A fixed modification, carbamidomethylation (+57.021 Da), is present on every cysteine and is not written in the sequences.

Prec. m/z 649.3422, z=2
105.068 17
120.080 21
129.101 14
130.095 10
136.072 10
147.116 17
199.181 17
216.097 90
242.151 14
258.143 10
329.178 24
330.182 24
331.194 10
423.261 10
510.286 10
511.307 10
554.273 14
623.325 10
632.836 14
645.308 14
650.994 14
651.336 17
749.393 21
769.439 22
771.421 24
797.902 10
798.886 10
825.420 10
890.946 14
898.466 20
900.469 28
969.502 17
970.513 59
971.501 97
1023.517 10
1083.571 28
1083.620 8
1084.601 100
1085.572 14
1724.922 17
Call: SQIAEFAQLYK
Conf.: confident
Formula: C60H92N14O18 | Calculated monoisotopic mass: 1296.6714 Da | Intensity explained: 28% | Bond coverage: 4 of 10 | Residues whose order the peaks leave open: S1-Q2, E5-Q8, L9-K11
Matched peaks:
105.068 17 none
120.080 21 Imm-F
129.101 14 y1-H2O
130.095 10 none
136.072 10 none
147.116 17 none
199.181 17 none
216.097 90 b2
242.151 14 none
258.143 10 none
329.178 24 b3
330.182 24 none
331.194 10 none
423.261 10 y3
510.286 10 none
511.307 10 none
554.273 14 none
623.325 10 none
632.836 14 none
645.308 14 none
650.994 14 none
651.336 17 none
749.393 21 none
769.439 22 none
771.421 24 none
797.902 10 none
798.886 10 none
825.420 10 none
890.946 14 none
898.466 20 y7
900.469 28 none
969.502 17 y8
970.513 59 b9-H2O
971.501 97 none
1023.517 10 none
1083.571 28 none
1083.620 8 none
1084.601 100 none
1085.572 14 none
1724.922 17 none

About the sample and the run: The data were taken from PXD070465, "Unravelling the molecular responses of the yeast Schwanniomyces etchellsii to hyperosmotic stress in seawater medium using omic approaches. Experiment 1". Experimental condition: organism: Schwanniomyces etchellsii; strain: CECT 11406; material: yeast cells. The digest was prepared with trypsin. The instrument in this experiment was TripleTOF 6600+.